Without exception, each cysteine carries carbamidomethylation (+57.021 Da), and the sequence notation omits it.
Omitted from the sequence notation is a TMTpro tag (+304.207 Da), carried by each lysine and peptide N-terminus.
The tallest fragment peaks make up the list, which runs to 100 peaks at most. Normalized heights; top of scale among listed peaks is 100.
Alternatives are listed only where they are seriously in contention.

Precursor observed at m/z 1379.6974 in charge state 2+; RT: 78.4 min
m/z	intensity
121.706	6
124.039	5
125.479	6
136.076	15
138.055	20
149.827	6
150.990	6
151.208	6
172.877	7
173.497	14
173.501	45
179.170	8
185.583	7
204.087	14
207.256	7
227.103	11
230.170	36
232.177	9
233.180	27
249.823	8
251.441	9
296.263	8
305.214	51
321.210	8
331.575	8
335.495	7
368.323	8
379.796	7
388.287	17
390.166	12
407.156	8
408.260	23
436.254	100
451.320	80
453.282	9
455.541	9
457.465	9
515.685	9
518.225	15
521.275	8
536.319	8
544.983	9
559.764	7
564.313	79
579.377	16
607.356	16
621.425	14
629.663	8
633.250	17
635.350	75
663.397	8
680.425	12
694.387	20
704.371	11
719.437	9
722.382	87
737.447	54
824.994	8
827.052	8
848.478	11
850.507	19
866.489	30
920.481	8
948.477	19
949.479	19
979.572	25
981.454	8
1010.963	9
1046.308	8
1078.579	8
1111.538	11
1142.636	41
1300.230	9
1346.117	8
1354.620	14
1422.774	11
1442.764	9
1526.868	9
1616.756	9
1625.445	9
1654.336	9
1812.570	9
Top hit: MQASPEYQDYVYLEGTQK
Match confidence: 0.99
Lower-ranked matches: none found
Modifications: only the fixed ones
Share of listed intensity explained: 63%
Cleavages seen: 14 of 17
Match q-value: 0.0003
Observed mass: 2757.380 Da
Annotated peaks: 136.08 = Imm-Y; 227.10 = int PE; 305.21 = tag ion; 390.17 = int PEY; 407.16 = int YQD; 408.26 = a1; 436.25 = b1; 451.32 = y1; 518.23 = int PEYQ; 536.32 = a2; 564.31 = b2; 579.38 = y2; 607.36 = a3; 633.25 = int PEYQD; 635.35 = b3; 663.40 = y3-NH3; 680.43 = y3; 694.39 = a4; 704.37 = b4-H2O; 719.44 = y4-H2O; 722.38 = b4; 737.45 = y4; 848.48 = y5-H2O; 866.49 = y5; 920.48 = a6; 948.48 = b6; 949.48 = b6 13C; 979.57 = y6; 1111.54 = b7; 1142.64 = y7; 1354.62 = b9; 1616.76 = b11

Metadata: This one is from Rattus norvegicus. Sample details: material: whole brain. The protease here was trypsin. Note that the data were acquired on Orbitrap Fusion with HCD fragmentation.